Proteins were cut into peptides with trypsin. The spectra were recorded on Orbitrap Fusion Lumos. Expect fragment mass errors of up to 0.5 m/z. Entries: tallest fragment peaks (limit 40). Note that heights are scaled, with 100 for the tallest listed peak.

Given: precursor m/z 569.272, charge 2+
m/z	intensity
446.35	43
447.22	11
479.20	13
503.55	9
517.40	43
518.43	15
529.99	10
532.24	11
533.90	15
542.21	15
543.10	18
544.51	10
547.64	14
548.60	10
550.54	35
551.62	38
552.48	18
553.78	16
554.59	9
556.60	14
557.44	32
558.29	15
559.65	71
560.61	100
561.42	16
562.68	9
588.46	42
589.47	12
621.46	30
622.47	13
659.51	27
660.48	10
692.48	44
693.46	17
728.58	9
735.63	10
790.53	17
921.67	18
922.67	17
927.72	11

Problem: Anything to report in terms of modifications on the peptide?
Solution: No, there is none to report.

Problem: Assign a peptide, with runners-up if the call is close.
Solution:
1. FAEMAAAPSSR (prob. 99%)

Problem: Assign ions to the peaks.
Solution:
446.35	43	y(4)
447.22	11	y(4)+i
479.20	13	b(4)
503.55	9	unknown
517.40	43	y(5)
518.43	15	y(5)+i
529.99	10	unknown
532.24	11	unknown
533.90	15	unknown
542.21	15	unknown
543.10	18	unknown
544.51	10	unknown
547.64	14	unknown
548.60	10	unknown
550.54	35	unknown
551.62	38	unknown
552.48	18	unknown
553.78	16	unknown
554.59	9	unknown
556.60	14	unknown
557.44	32	unknown
558.29	15	unknown
559.65	71	unknown
560.61	100	precursor-H2O^2
561.42	16	unknown
562.68	9	unknown
588.46	42	y(6)
589.47	12	y(6)+i
621.46	30	b(6)
622.47	13	b(6)+i
659.51	27	y(7)
660.48	10	y(7)+i
692.48	44	b(7)
693.46	17	b(7)+i
728.58	9	unknown
735.63	10	unknown
790.53	17	y(8)
921.67	18	unknown
922.67	17	unknown
927.72	11	unknown

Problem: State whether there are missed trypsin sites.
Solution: Missed sites: 0.